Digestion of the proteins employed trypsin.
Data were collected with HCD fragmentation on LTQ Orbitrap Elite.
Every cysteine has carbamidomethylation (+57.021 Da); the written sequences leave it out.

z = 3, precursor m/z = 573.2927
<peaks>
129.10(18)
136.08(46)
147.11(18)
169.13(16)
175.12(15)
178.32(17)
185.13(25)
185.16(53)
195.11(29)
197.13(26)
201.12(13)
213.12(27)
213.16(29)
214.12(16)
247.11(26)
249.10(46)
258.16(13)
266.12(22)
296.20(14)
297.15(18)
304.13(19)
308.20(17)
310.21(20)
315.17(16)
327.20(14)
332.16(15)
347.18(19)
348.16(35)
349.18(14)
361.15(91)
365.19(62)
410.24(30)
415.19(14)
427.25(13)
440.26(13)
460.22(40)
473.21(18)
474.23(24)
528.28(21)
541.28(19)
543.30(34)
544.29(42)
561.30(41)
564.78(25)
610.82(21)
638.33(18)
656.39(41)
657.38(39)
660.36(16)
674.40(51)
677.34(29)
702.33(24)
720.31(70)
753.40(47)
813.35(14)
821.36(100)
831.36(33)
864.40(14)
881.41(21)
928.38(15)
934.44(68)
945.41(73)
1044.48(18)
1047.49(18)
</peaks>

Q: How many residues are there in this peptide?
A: Its length is 15 residues.

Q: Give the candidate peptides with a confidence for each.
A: QHVPVLVNEDM(ox)VGHK (99%)

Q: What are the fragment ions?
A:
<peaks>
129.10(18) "y1-H2O"
136.08(46) "?"
147.11(18) "y1"
169.13(16) "?"
175.12(15) "?"
178.32(17) "?"
185.13(25) "?"
185.16(53) "?"
195.11(29) "?"
197.13(26) "?"
201.12(13) "?"
213.12(27) "?"
213.16(29) "?"
214.12(16) "?"
247.11(26) "?"
249.10(46) "b2-NH3"
258.16(13) "?"
266.12(22) "b2"
296.20(14) "VPV internal"
297.15(18) "?"
304.13(19) "?"
308.20(17) "?"
310.21(20) "PVL internal"
315.17(16) "?"
327.20(14) "LVN internal"
332.16(15) "?"
347.18(19) "b3-H2O"
348.16(35) "b3-NH3"
349.18(14) "?"
361.15(91) "?"
365.19(62) "b3"
410.24(30) "?"
415.19(14) "?"
427.25(13) "?"
440.26(13) "y4"
460.22(40) "?"
473.21(18) "y8++"
474.23(24) "?"
528.28(21) "?"
541.28(19) "?"
543.30(34) "b5-H2O"
544.29(42) "b5-NH3"
561.30(41) "b5"
564.78(25) "?"
610.82(21) "?"
638.33(18) "y6-CH4SO"
656.39(41) "b6-H2O"
657.38(39) "b6-NH3"
660.36(16) "?"
674.40(51) "b6"
677.34(29) "y12++"
702.33(24) "y6"
720.31(70) "?"
753.40(47) "?"
813.35(14) "y7-H2O"
821.36(100) "?"
831.36(33) "y7"
864.40(14) "?"
881.41(21) "y8-CH4SO"
928.38(15) "y8-NH3"
934.44(68) "?"
945.41(73) "y8"
1044.48(18) "y9"
1047.49(18) "?"
</peaks>

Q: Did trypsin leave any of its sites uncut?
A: None present.

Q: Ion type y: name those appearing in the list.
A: y1, y4, y6, y7, y8, y9 and y12.

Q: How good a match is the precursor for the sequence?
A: We calculate m/z 573.2945, so the error is -3.2 ppm.

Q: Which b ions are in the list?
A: b2, b3, b5 and b6.